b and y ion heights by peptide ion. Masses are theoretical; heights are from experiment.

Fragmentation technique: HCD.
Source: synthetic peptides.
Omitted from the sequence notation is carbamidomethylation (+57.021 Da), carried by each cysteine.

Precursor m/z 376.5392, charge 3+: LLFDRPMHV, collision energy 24
118.086 2 y1
227.175 7 b2
255.145 6 y2
320.173 6 y5++
374.244 1 b3
377.687 4 y6++
386.186 1 y3
451.221 100 y7++
483.238 2 y4
505.766 1 b8++
507.763 58 y8++
639.340 1 y5
754.366 3 y6
873.465 1 b7
901.435 1 y7

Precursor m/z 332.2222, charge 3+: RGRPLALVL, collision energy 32
132.102 57 y1
185.619 3 b3++
231.170 2 y2
290.688 17 b5++
326.206 100 b6++
370.231 3 b3
382.748 73 b7++
432.282 6 b8++
580.368 4 b5
651.405 23 b6
764.489 14 b7

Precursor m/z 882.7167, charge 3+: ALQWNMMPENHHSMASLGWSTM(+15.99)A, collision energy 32
185.128 51 b2
237.090 100 y2
313.187 59 b3
338.138 39 y3
425.170 9 y4
499.266 14 b4
613.309 11 b5
744.350 17 b6
854.363 15 b14++
875.390 8 b7
886.380 7 y16++
889.882 7 b15++
933.398 10 b16++
1018.450 28 b18++

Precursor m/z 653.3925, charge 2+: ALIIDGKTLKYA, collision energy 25
185.128 66 b2
253.118 66 y2
298.213 94 b3
381.213 18 y3
411.297 14 b4
504.790 39 y9++
526.324 15 b5
527.337 12 b10++
561.332 100 y10++
608.869 61 b11++
617.874 34 y11++
711.440 5 b7
780.461 36 y7
812.488 9 b8
895.488 90 y8
925.572 38 b9
1008.572 99 y9
1053.667 56 b10
1121.656 41 y10

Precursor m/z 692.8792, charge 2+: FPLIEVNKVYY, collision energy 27
182.081 27 y1
245.128 33 b2
345.145 100 y2
358.213 39 b3
444.213 4 y3
471.297 25 b4
520.811 28 b9++
570.819 4 y9++
572.308 7 y4
600.339 17 b5
602.342 63 b10++
619.345 53 y10++
686.351 15 y5
699.408 13 b6
785.419 17 y6
813.451 8 b7
914.462 46 y7
941.545 25 b8
1027.546 31 y8
1040.614 76 b9
1140.630 26 y9
1203.677 15 b10
1237.683 4 y10

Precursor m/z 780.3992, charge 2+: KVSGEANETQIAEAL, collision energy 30
132.102 29 y1
203.139 51 y2
228.171 4 b2
315.203 6 b3
332.182 9 y3
403.219 6 y4
408.198 6 b8++
458.722 15 b9++
501.267 15 b5
516.303 3 y5
522.751 45 b10++
572.304 8 b6
579.293 43 b11++
614.812 23 b12++
679.333 12 b13++
686.347 10 b7
714.852 4 b14++
815.389 21 b8
916.437 20 b9
1044.496 100 b10
1157.580 32 b11
1228.617 17 b12
1357.659 7 b13

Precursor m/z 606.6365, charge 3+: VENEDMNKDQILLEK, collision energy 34
147.113 98 y1
229.118 100 b2
276.155 81 y2
343.161 9 b3
389.239 78 y3
472.204 4 b4
493.798 8 y8++
502.324 61 y4
550.819 14 y9++
615.408 22 y5
616.339 17 y10++
673.853 33 y11++
738.374 17 y12++
795.396 45 y13++
858.493 46 y7
859.917 36 y14++
986.588 16 y8
1100.631 24 y9
1231.672 10 y10
1346.698 11 y11

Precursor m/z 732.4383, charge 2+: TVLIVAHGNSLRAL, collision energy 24
132.102 3 y1
201.123 38 b2
203.139 6 y2
314.207 83 b3
359.240 8 y3
427.292 51 b4
434.243 10 y8++
469.762 14 y9++
472.324 4 y4
519.296 29 y10++
526.360 22 b5
559.356 5 y5
575.838 39 y11++
597.397 14 b6
631.372 28 b12++
632.380 100 y12++
666.891 24 b13++
673.399 9 y6
681.914 6 y13++
730.421 76 y7
734.456 25 b7
791.477 5 b8
867.480 81 y8
905.520 4 b9
938.517 91 y9
1037.585 74 y10
1105.636 4 b11
1150.669 20 y11
1263.753 13 y12

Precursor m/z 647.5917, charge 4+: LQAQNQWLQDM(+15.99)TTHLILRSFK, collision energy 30
147.113 7 y1
242.150 50 b2
294.181 4 y2
313.187 11 b3
381.213 3 y3
441.246 14 b4
493.266 4 y12+++
507.316 3 y8++
535.952 5 y13+++
537.314 5 y4
555.289 10 b5
557.840 3 y9++
573.647 9 y14+++
608.364 6 y10++
635.673 4 y15+++
650.398 10 y5
681.882 17 y11++
683.347 43 b6
739.395 56 y12++
803.424 100 y13++
814.418 4 b20+++
859.967 86 y14++
869.426 15 b7
876.567 8 y7
953.006 30 y15++
1013.625 6 y8
1074.057 6 y17++

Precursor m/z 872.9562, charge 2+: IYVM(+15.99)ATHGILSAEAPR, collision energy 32
175.119 13 y1
272.172 35 y2
277.155 54 b2
343.209 32 y3
376.223 19 b3
472.251 8 y4
525.788 22 y10++
543.289 14 y5
576.312 14 y11++
630.321 21 y6
685.348 26 y13++
734.882 26 y14++
743.405 44 y7
856.489 21 y8
889.424 8 b8
913.510 100 y9
1050.569 64 y10
1151.617 58 y11
1222.654 37 y12
1369.689 13 y13
1402.703 9 b13

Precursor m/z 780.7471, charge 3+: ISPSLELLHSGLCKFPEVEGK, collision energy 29
147.113 20 y1
201.123 36 b2
204.134 19 y2
333.177 10 y3
432.245 17 y4
632.324 8 y11++
658.341 55 y6
675.840 27 y12++
744.369 39 y13++
800.911 15 y14++
805.409 27 y7
857.453 36 y15++
921.975 50 y16++
933.504 10 y8
978.517 50 y17++
1004.532 10 b18++
1022.033 63 y18++
1070.559 100 y19++
1093.535 15 y9
1114.075 23 y20++
1263.640 14 y11
1350.672 16 y12
1487.731 10 y13

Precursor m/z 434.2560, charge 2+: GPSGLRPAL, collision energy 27
132.102 8 y1
155.081 32 b2
203.139 1 y2
242.114 10 b3
284.664 1 b6++
285.192 1 y5++
299.135 2 b4
300.192 10 y3
313.703 1 y6++
333.190 1 b7++
357.219 1 y7++
368.709 4 b8++
405.745 33 y8++
412.219 2 b5
456.293 15 y4
568.320 9 b6
569.377 12 y5
626.398 42 y6
665.373 1 b7
713.430 100 y7
736.410 4 b8
810.483 1 y8

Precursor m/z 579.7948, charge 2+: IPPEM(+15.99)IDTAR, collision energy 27
175.119 1 y1
211.144 10 b2
246.156 1 y2
308.197 1 b3
347.204 2 y3
437.239 1 b4
462.231 1 y4
474.726 10 y8++
523.253 100 y9++
575.315 1 y5
584.275 1 b5
697.359 1 b6
722.350 1 y6
812.386 1 b7
851.393 1 y7
948.445 28 y8
984.471 1 b9
1045.498 1 y9

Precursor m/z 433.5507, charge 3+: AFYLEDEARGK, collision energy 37
147.113 9 y1
204.134 8 y2
216.140 4 y4++
219.113 15 b2
338.175 4 y6++
360.235 5 y3
402.696 4 y7++
431.272 36 y4
459.238 8 y8++
540.770 1 y9++
560.315 48 y5
675.342 68 y6
804.385 100 y7
917.469 36 y8
1080.532 2 y9